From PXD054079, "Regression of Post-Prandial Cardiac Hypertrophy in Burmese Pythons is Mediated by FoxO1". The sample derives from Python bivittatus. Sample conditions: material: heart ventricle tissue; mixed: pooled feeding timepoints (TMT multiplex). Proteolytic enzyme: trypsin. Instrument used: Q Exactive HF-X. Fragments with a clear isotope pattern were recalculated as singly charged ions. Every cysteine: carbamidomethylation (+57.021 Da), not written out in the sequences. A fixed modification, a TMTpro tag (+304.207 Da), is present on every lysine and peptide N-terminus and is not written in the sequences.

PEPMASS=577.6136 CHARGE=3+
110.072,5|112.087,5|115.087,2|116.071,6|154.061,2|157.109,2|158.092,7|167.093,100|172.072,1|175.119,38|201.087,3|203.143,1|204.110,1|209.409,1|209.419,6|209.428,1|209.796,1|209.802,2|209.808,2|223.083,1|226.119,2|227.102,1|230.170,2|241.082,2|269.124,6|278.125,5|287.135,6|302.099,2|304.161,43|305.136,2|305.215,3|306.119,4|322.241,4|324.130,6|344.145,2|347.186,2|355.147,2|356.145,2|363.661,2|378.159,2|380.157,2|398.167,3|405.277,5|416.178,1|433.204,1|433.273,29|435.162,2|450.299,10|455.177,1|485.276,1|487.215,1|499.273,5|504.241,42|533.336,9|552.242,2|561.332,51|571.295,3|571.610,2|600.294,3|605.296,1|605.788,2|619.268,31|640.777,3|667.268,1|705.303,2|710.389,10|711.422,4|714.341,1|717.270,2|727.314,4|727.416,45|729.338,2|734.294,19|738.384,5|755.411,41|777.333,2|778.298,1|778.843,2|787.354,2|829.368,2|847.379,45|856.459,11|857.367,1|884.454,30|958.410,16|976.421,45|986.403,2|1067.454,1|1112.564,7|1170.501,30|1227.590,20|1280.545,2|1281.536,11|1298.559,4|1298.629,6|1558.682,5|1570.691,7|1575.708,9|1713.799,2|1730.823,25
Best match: QEM(+15.99)M(+15.99)ITDLEER, strong, 90%
Modifications: oxidation on M3 and oxidation on M4
Molecular formula: C64[13C]7H120N16[15N]2O27S2
Precursor mass error: +0.1 ppm
Bond coverage: 4 of 10
Measured neutral mass: 1729.819 Da
Order taken from the database: E2-L8
Ion assignments: 175.119 y1; 304.161 y2; 433.204 y3; 1298.559 y10; 433.273 b1; 1298.629 b8; 157.109 y1-H2O; 158.092 y1-NH3; 287.135 y2-NH3; 416.178 y3-NH3; 1280.545 y10-H2O; 1281.536 y10-NH3; 640.777 y10-H2O++; 405.277 a1; 571.610 parent-H2O+++; 1730.823 parent; 112.087 imm(R-NH3); 305.215 intact tag